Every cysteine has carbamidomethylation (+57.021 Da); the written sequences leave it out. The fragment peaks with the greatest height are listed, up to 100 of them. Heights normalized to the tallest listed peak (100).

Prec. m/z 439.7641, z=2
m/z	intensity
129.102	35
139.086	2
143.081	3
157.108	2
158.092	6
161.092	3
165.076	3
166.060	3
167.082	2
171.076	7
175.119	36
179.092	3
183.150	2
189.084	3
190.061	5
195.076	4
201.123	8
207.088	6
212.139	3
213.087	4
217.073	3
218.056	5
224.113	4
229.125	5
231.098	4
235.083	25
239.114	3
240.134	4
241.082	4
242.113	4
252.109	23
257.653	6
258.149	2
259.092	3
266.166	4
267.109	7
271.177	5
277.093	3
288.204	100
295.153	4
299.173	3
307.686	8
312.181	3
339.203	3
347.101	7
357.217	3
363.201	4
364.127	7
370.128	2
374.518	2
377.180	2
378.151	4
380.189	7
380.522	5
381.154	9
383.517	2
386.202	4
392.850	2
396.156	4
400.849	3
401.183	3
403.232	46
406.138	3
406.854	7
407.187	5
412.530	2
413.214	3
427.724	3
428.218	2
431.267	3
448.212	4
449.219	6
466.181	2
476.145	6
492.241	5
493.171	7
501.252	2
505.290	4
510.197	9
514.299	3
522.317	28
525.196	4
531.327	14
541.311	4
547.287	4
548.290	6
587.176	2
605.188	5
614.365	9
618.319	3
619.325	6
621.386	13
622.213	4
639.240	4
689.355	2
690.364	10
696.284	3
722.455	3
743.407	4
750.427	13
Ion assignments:
157.11 → y1-H2O
158.09 → y1-NH3
175.12 → y1
240.13 → b2-H2O
258.15 → b2
295.15 → y2-NH3
312.18 → y2
339.20 → b3-H2O
357.22 → b3
505.29 → y4-NH3
522.32 → y4
621.39 → y5
750.43 → y6
Best match: KEVPIHR 98%
Elemental formula: C39H67N13O10
Share of listed intensity explained: 17%
Bonds covered: 5 of 6
Residues whose order the peaks leave open: P4-I5

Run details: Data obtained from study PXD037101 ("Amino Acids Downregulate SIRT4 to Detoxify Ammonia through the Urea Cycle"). Source organism: Mus musculus. Experimental condition: material: liver; extract: carbamyl-lysine peptide immunoenrichment. Cleavage enzyme: trypsin. The instrument in this experiment was Orbitrap Fusion Lumos; ions were fragmented by HCD.